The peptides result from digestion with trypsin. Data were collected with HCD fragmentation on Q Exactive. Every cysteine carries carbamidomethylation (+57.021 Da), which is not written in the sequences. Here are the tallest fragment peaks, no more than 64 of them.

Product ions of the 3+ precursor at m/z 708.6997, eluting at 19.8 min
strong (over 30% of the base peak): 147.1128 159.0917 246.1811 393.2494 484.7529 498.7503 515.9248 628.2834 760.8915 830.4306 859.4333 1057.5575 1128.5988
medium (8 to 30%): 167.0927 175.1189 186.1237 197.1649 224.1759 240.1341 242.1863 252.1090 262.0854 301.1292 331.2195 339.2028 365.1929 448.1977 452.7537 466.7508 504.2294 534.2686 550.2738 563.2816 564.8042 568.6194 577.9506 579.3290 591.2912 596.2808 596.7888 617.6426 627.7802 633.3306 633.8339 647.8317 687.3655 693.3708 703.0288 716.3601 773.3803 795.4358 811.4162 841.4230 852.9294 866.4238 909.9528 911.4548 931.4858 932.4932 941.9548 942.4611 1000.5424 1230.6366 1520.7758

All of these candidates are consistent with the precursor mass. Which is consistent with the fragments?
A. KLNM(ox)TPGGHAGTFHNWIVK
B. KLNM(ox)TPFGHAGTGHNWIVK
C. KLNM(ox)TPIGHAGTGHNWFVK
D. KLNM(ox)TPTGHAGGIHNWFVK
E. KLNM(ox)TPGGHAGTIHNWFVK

Answer D: KLNM(ox)TPTGHAGGIHNWFVK. b and y ions matched: 8 for A, 7 for B, 15 for C, 24 for D and 16 for E.

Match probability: 99%
Peak assignments:
* 1057.5575 = y9
* 498.7503 = b9++
* 147.1128 = y1
* 246.1811 = y2
* 1128.5988 = y10
* 859.4333 = b8
* 760.8915 = y14++
* 830.4306 = y6
* 159.0917 = imm(W)
* 393.2494 = y3
* 693.3708 = y5
* 687.3655 = p-CH4SO+++
* 773.3803 = b15++
* 262.0854 = int. NM(ox)
* 579.3290 = y4
* 534.2686 = b10++
* 942.4611 = y17++ M+1
* 716.3601 = b14++
* 932.4932 = b9-CH4SO
* 591.2912 = b12++
* 252.1090 = int. HN
* 633.8339 = y11++ M+1
* 365.1929 = int. IHN
* 795.4358 = b8-CH4SO
* 909.9528 = y17-CH4SO++
* 448.1977 = int. NWF
* 242.1863 = b2
* 941.9548 = y17++
* 564.8042 = y10++
* 703.0288 = p-NH3+++
* 301.1292 = int. NW
* 866.4238 = b16++
* 841.4230 = b8-H2O
* 633.3306 = y11++
* 224.1759 = b2-H2O
* 647.8317 = b13++
* 1000.5424 = y8
* 811.4162 = y15++
* 1520.7758 = y14
* 339.2028 = b3-NH3